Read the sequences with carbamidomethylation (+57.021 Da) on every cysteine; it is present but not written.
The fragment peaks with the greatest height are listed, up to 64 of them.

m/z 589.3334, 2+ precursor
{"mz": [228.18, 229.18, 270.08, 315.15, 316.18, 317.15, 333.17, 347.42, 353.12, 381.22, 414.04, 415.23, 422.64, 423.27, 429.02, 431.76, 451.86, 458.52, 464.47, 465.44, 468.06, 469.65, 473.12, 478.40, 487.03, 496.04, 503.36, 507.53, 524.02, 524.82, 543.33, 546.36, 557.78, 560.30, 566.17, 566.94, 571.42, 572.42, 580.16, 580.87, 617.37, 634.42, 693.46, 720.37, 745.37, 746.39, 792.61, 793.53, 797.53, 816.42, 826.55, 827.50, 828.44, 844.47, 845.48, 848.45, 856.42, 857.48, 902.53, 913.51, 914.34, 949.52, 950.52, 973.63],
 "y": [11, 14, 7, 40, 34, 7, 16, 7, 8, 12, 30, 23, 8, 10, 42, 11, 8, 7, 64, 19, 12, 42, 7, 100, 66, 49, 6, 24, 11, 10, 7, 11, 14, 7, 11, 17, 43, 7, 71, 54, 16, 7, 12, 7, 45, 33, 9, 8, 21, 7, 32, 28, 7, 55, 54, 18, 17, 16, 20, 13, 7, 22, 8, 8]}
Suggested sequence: TAAHPELKTPL (prob. 99%)
Modified residues: none | Elemental formula: C53H88N14O16 | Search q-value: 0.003 | Observed mass: 1176.652 Da | Stretches of unproven order: T1-A2
Interpreted peaks: 229.18 [y2] | 458.52 [y4] | 571.42 [y5] | 797.53 [y7] | 468.06 [y8++] | 503.36 [y9++] | 381.22 [b4] | 478.40 [b5] | 720.37 [b7] | 848.45 [b8] | 949.52 [b9] | 524.02 [b10++] | 353.12 [a4] | 580.16 [precursor-H2O++] | 572.42 [y5 isotope] | 950.52 [b9 isotope]

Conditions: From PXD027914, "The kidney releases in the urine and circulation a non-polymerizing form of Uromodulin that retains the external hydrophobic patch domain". Sample source (organism): Homo sapiens. Sample conditions: method: Orbitrap Fusion Lumos, chymotrypsin digest, CID. Digested with chymotrypsin. The fragments were produced by CID. Fragment masses are of low resolution, good to about 0.5 m/z.